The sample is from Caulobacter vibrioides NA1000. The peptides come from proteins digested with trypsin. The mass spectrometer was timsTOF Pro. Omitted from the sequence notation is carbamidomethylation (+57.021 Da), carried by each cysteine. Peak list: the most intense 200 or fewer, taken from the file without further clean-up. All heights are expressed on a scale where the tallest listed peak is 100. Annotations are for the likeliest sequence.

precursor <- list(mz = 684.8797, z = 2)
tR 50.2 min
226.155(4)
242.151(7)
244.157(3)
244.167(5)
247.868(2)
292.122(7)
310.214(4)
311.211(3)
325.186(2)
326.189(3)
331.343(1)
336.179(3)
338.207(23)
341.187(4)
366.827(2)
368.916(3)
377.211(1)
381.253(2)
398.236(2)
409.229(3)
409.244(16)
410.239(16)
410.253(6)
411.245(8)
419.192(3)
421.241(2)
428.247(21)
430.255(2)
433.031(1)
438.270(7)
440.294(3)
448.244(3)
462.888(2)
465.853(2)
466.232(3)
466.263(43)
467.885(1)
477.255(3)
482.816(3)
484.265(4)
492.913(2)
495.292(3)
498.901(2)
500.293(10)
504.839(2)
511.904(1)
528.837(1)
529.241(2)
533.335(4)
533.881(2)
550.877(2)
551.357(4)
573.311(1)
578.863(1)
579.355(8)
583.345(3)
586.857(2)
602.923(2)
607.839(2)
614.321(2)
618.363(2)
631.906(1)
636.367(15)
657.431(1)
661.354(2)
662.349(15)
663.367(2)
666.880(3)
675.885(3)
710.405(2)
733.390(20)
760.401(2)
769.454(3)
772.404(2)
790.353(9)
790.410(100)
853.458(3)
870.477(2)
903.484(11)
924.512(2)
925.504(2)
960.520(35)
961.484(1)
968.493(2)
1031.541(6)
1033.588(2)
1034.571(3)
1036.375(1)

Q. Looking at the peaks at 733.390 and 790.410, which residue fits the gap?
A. The gap equals 57.020 and corresponds to glycine (G), which has a residue mass of 57.021.

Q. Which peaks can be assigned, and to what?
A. 790.410 y8, 466.263 b5, 960.520 y10, 338.207 b3, 428.247 y4, 733.390 y7, 409.244 b4, 410.239 y4-H2O, 662.349 y6, 636.367 b7, 903.484 y9, 411.245 y4-H2O 13C, 579.355 b6, 242.151 int. LAG, 438.270 a5, 1031.541 y11, 244.167 y2, 226.155 y2-H2O, 310.214 a3, 551.357 a6, 419.192 int. YAPS, 675.885 precursor-H2O++, 853.458 b9-NH3, 772.404 y8-H2O, 870.477 b9, 618.363 b7-H2O

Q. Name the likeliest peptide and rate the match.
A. (pyro)-QLLAGIGAYAPSPK 99%

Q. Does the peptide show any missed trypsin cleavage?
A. Missed sites: 0.

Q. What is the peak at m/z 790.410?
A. Ion y8 is the peak at m/z 790.410: the last 8 residues (GAYAPSPK), charge 1+.

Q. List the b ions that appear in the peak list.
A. b3, b4, b5, b6, b7 and b9.

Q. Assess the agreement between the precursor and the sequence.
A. Expected m/z 684.8797; deviation 0.0 ppm.